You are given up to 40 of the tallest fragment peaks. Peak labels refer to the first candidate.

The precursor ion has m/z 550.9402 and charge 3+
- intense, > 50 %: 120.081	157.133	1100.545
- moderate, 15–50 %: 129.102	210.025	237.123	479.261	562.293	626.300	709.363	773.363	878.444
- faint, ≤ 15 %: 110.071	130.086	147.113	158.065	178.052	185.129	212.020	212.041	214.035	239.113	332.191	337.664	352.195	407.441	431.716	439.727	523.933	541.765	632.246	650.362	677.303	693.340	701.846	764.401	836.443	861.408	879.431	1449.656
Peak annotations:
147.113: y1
332.191: y3
479.261: y4
626.300: y5
773.363: y6
185.129: b2
650.362: b6
764.401: b7
878.444: b8
439.727: b8++
129.102: y1-H2O
130.086: y1-NH3
709.363: y6-CH4SO
1449.656: y12-NH3
157.133: a2
239.113: internal TH
352.195: internal ITH
110.071: imm H
120.081: imm F
Proposed peptide: AITHLNNNFM(+15.99)FGQK - 0.99
Mods: oxidation on M10
Mass error: +0.2 ppm
Explained intensity: 61%
Cleavages seen: 8 of 13
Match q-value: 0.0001
Taxon: Homo sapiens
Measured neutral mass: 1649.799 Da
Order not fixed by the main ion series: A1-I2, T3-N6, G12-Q13

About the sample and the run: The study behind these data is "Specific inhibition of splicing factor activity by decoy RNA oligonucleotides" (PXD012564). Sample: Homo sapiens. The sample: strain: HEK293; material: nuclear extract; extract: biotinylated RNA oligonucleotide pull-down. Digestion of the proteins employed trypsin. Note that the instrument was Q Exactive. Charge deconvolution was applied to those fragments whose charge was readable.